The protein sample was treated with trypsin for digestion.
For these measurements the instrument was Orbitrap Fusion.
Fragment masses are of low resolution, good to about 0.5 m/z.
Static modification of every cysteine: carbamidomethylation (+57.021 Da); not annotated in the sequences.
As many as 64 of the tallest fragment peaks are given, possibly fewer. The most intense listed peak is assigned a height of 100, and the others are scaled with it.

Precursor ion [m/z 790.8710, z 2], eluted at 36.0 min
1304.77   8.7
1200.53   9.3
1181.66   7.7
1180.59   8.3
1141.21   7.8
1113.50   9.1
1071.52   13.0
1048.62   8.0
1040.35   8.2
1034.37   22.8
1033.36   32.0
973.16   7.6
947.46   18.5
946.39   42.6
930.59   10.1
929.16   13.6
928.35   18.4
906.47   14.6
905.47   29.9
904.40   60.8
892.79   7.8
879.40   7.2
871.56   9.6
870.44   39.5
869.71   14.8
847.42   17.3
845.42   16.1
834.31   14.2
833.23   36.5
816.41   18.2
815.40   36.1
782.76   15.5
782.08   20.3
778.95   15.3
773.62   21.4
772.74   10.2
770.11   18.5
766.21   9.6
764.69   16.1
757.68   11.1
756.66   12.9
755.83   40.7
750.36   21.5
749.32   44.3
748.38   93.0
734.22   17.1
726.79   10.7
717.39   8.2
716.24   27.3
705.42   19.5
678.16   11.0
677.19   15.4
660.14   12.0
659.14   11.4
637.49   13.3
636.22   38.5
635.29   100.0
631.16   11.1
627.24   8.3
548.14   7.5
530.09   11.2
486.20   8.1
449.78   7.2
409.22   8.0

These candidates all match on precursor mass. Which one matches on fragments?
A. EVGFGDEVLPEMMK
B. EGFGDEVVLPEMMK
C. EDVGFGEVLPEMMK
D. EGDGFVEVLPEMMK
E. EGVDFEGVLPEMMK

Answer: E, EGVDFEGVLPEMMK. For the b and y ions, the match counts are 9 for A, 8 for B, 11 for C, 8 for D and 13 for E.

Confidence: 0.99
Annotated peaks:
ion	m/z
y3	409.22
y5	635.29
y6	748.38
y7	847.42
y8	904.40
y9	1033.36
y10	1180.59
b5	548.14
b6	677.19
b7	734.22
b8	833.23
b9	946.39
b5-H2O	530.09
b6-H2O	659.14
b7-H2O	716.24
b8-H2O	815.40
b9-H2O	928.35
precursor-H2O 2+	782.08
y5 isotope	636.22
b7-H2O isotope	717.39
y6 isotope	749.32
b8-H2O isotope	816.41
b8 isotope	834.31
y8 isotope	905.47
b9-H2O isotope	929.16
b9 isotope	947.46
y9 isotope	1034.37
y10 isotope	1181.66